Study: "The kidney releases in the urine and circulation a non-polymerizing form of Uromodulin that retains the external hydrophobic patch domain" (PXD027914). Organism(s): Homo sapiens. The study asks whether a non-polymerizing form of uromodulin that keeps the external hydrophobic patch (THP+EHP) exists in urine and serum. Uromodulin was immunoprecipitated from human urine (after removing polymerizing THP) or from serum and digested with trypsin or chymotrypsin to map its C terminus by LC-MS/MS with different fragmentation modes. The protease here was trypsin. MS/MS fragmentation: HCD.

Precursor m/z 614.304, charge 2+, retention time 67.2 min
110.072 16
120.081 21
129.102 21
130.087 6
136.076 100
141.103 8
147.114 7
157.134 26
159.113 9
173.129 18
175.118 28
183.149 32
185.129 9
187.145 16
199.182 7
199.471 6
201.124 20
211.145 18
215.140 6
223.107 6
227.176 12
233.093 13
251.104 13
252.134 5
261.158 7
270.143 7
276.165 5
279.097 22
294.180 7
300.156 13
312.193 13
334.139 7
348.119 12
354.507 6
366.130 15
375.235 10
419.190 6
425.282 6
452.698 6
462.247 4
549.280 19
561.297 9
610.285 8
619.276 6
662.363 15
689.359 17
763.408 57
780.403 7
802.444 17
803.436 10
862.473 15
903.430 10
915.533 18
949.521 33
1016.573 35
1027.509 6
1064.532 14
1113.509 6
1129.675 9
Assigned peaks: 175.12 y1+ +R, 276.17 y2+ +T, 462.25 y3+ +W, 549.28 y4+ +S, 662.36 y5+ +I, 763.41 y6+ +T, 862.47 y7+ +V, 949.52 y8+ +S, 1064.53 y9+ +D, 279.10 b2+ +YD, 366.13 b3+ +S, 348.12 b3-H2O+, 251.10 a2+, 136.08 imm(Y)
Peptide call: YDSVTISWTR
ID confidence: very high, 99%
Formula: C55H82N14O18 | Calculated mass: 1226.5932 Da | Share of listed intensity explained: 40% | Measured neutral mass: 1226.593 Da